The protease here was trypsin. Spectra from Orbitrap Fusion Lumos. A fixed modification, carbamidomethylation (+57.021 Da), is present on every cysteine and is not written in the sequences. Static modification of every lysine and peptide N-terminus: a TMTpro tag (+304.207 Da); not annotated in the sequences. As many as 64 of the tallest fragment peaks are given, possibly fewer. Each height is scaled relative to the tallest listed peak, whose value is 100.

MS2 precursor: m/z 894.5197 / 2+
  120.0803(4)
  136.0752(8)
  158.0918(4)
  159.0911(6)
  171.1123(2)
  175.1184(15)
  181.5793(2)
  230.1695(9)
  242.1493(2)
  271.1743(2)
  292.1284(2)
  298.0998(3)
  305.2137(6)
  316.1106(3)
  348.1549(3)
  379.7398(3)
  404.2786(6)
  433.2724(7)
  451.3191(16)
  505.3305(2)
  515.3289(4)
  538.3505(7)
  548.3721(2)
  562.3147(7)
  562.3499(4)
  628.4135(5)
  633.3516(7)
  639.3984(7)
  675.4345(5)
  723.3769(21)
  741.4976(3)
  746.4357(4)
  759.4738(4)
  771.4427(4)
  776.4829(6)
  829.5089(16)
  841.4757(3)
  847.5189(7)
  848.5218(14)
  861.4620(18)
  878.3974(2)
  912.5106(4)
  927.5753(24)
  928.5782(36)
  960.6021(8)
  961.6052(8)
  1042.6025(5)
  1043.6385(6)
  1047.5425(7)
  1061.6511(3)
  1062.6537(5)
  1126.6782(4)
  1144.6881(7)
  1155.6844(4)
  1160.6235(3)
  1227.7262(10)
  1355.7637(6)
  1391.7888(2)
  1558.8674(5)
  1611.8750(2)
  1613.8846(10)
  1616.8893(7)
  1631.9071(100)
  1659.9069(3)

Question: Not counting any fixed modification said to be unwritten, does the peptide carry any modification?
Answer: None.

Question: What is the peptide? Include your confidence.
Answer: QEAIDWLLGLAVR (very high, 99%)

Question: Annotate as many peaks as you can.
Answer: y1 = 175.1184; y5 = 515.3289; y6 = 628.4135; y7 = 741.4976; y8 = 927.5753; y9 = 1042.6025; y10 = 1155.6844; y12 = 1355.7637; b1 = 433.2724; b2 = 562.3147; b3 = 633.3516; b4 = 746.4357; b5 = 861.4620; b6 = 1047.5425; b7 = 1160.6235; y1-NH3 = 158.0918; internal GLA = 242.1493; imm W = 159.0911; whole tag = 305.2137

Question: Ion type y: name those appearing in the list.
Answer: y1, y5, y6, y7, y8, y9, y10 and y12.

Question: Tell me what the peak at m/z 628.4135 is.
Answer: The signal at m/z 628.4135 corresponds to y6, namely the last 6 residues (LGLAVR), charge 1+.

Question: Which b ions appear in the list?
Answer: b1, b2, b3, b4, b5, b6 and b7.

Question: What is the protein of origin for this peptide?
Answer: RNA transcription, translation and transport factor protein (RTRAF, Q9CQE8), residues 77 to 89.